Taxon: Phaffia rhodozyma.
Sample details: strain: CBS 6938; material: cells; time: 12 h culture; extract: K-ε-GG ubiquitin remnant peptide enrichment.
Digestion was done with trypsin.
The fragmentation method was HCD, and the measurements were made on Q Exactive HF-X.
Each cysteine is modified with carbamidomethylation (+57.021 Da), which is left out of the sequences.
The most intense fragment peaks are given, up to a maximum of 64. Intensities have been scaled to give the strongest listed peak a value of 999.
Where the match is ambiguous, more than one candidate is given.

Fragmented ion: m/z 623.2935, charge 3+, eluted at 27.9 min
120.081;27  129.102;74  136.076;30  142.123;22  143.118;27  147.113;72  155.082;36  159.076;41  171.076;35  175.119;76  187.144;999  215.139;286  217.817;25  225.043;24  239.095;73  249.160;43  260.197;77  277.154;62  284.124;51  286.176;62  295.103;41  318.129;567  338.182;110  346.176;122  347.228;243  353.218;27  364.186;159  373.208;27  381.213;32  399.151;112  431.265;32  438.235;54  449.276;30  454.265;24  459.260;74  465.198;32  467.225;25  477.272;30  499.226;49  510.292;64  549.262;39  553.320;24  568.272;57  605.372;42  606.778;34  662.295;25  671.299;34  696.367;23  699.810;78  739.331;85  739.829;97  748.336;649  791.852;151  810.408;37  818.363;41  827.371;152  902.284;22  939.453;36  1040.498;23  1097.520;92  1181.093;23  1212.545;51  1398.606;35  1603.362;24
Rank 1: TIASPGEDGTENKTEYR, 0.99
PTMs: none
Molecular formula: C77H122N22O32
Calculated monoisotopic mass: 1866.8595 Da
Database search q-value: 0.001
Matched peaks: 175.12 y1, 338.18 y2, 467.23 y3, 568.27 y4, 696.37 y5, 810.41 y6, 939.45 y7, 1040.50 y8, 1097.52 y9, 549.26 y9^2, 1212.55 y10, 606.78 y10^2, 671.30 y11^2, 1398.61 y12, 699.81 y12^2, 748.34 y13^2, 791.85 y14^2, 827.37 y15^2, 215.14 b2, 286.18 b3, 373.21 b4, 662.30 y11-18^2, 739.33 y13-18^2, 739.83 y13-17^2, 818.36 y15-18^2, 187.14 a2, 155.08 PG internal, 159.08 AS internal, 284.12 PGE internal, 399.15 PGED internal, 136.08 imm(Y)